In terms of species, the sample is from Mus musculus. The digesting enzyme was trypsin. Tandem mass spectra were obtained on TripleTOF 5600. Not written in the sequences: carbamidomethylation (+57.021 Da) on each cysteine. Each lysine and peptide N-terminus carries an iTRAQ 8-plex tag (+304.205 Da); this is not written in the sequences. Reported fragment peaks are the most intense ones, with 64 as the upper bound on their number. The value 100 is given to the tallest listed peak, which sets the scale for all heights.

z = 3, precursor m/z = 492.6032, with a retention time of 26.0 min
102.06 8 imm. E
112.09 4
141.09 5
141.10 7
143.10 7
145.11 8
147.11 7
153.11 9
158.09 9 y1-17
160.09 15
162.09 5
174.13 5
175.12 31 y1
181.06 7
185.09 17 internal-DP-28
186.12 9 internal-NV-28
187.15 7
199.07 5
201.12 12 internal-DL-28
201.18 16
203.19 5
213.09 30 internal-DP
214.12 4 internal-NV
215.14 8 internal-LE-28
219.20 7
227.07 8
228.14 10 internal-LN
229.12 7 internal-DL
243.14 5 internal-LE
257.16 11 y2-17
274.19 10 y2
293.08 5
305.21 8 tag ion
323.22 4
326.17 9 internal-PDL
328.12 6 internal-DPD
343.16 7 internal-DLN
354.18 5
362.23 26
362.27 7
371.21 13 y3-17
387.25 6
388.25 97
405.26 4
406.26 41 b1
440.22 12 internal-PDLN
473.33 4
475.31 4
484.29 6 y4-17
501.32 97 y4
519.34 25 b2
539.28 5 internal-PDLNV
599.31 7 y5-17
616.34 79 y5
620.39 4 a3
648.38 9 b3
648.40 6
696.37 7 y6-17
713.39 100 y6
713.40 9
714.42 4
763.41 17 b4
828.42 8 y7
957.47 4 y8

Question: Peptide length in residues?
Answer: 10 residues.

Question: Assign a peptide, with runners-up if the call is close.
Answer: TLEDPDLNVR [0.99]

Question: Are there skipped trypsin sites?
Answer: No missed sites.

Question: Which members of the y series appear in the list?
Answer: y1, y2, y4, y5, y6, y7 and y8.

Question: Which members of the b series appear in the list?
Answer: b1, b2, b3 and b4.

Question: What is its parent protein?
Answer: Cullin-associated NEDD8-dissociated protein 1 (Cand1, Q6ZQ38), residues 1014 to 1023.